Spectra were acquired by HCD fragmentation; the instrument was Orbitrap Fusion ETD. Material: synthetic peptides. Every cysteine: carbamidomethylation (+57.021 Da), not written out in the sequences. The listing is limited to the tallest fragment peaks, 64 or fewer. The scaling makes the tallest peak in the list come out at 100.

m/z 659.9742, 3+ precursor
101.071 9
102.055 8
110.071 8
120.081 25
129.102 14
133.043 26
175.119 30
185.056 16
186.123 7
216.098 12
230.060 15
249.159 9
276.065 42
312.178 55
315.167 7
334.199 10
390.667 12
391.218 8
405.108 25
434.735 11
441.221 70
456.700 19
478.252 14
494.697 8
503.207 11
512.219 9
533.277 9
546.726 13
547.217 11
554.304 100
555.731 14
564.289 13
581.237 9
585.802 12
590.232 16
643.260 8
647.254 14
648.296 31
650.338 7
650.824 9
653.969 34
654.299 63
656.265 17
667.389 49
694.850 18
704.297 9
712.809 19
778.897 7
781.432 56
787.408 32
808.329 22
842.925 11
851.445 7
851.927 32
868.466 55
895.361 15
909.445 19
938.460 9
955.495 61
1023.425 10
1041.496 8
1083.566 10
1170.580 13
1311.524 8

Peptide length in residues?
Residue count: 17.

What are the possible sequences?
{"DECGKAFSQSSNLIEHR": 0.95}

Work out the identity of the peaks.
{"101.071": "Imm-Q", "102.055": "Imm-E", "110.071": "Imm-H", "120.081": "Imm-F", "133.043": "Imm-C(cam)", "175.119": "y1", "186.123": "internal-GK", "216.098": "internal-SQ", "312.178": "y2", "315.167": "internal-SNL", "334.199": "y5(2+)", "391.218": "y6(2+)", "405.108": "b3", "434.735": "y7(2+)", "441.221": "y3", "478.252": "y8(2+)", "503.207": "b9-H2O(2+)", "512.219": "b9(2+)", "533.277": "y9-H2O(2+)", "546.726": "b10-H2O(2+)", "547.217": "b10-NH3(2+)", "554.304": "y4", "555.731": "b10(2+)", "585.802": "y10(2+)", "650.824": "y11-NH3(2+)", "653.969": "prec-H2O(3+)", "654.299": "prec-NH3(3+)", "656.265": "b12(2+)", "667.389": "y5", "694.850": "y12(2+)", "704.297": "b13-NH3(2+)", "712.809": "b13(2+)", "778.897": "y14-NH3(2+)", "781.432": "y6", "787.408": "y14(2+)", "808.329": "b7", "851.445": "y7-NH3", "868.466": "y7", "895.361": "b8", "955.495": "y8", "1023.425": "b9", "1170.580": "y10", "1311.524": "b12"}

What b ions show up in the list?
b3, b7, b8, b9, b10, b12 and b13.